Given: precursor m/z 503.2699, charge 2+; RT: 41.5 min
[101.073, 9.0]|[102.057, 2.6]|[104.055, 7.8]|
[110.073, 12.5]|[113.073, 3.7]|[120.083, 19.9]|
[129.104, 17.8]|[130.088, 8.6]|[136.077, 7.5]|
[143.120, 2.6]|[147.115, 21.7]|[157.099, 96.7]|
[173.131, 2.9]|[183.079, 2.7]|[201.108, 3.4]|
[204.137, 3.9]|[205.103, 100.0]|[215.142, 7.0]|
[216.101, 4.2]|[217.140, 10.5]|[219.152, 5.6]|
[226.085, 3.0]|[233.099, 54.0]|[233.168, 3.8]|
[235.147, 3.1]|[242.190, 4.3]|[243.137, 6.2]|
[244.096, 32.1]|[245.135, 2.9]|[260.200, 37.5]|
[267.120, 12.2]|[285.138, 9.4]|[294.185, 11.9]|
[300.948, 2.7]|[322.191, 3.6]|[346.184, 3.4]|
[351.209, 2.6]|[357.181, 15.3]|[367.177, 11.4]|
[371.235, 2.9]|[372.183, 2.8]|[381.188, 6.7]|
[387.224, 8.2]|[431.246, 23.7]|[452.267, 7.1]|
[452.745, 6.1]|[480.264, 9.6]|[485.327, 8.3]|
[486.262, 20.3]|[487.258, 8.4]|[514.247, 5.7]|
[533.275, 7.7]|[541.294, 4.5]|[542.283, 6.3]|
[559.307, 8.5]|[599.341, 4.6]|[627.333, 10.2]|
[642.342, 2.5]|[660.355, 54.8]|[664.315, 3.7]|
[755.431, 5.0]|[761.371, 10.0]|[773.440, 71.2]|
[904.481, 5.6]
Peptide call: TMITQHFK
Probability: 99%
PTMs: none
Molecular formula: C45H72N12O12S
Monoisotopic mass: 1004.5113 Da
Error: +13.8 ppm
Backbone bonds with an ion: 7 of 7
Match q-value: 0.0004
Observed mass: 1004.525 Da
Termini: one end was not made by the enzyme
Fragment ions:
| m/z | ion |
|---|---|
| 147.115 | y1 +K |
| 294.185 | y2 +F |
| 431.246 | y3 +H |
| 559.307 | y4 +Q |
| 660.355 | y5 +T |
| 773.440 | y6 +I |
| 387.224 | y6(2+) |
| 904.481 | y7 +M |
| 452.745 | y7(2+) |
| 233.099 | b2 +TM |
| 346.184 | b3 +I |
| 129.104 | y1-H2O |
| 130.088 | y1-NH3 |
| 541.294 | y4-H2O |
| 542.283 | y4-NH3 |
| 642.342 | y5-H2O |
| 755.431 | y6-H2O |
| 205.103 | a2 |
| 215.142 | int(IT) |
| 217.140 | int(MI-CO) |
| 245.135 | int(MI) |
| 285.138 | int(HF) |
| 367.177 | int(TQH) |
| 480.264 | int(ITQH) |
| 514.247 | int(TQHF) |
| 101.073 | imm(Q) |
| 104.055 | imm(M) |
| 110.073 | imm(H) |
| 120.083 | imm(F) |

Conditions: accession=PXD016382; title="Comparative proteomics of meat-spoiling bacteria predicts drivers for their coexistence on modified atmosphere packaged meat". Enzyme used for proteolysis: trypsin. These are HCD spectra acquired on Q Exactive HF-X.